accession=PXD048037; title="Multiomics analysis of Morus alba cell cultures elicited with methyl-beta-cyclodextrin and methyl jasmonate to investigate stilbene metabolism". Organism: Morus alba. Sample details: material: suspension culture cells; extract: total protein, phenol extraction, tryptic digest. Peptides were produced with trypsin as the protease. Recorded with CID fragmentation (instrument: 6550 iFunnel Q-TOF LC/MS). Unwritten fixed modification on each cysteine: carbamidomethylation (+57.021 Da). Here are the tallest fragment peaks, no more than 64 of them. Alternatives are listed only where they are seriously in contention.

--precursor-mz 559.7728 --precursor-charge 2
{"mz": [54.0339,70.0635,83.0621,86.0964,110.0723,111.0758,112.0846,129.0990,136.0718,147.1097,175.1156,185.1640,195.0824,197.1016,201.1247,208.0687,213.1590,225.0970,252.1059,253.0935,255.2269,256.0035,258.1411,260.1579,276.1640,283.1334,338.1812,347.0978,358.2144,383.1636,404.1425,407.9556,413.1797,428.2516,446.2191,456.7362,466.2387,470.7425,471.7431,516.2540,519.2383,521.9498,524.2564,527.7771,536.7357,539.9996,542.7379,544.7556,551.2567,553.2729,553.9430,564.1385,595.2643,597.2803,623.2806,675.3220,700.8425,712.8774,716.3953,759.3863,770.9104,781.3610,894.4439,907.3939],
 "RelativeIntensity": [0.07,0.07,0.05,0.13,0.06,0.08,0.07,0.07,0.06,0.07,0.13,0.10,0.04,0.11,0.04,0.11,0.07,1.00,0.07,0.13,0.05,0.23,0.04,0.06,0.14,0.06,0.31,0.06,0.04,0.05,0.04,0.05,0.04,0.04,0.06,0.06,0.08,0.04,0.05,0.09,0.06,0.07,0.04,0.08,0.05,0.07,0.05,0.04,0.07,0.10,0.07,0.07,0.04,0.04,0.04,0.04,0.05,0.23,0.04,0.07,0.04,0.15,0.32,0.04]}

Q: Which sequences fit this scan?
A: SHIQEYWR, probability 99%

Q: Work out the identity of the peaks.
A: imm(L/I) 86.0964; imm(H) 110.0723; y1 175.1156; a2 197.1016; b2 225.0970; b3 338.1812; b4 466.2387; y7(2+) 516.2540; y3 524.2564; parent-NH3(2+) 551.2567; y5 781.3610; y6 894.4439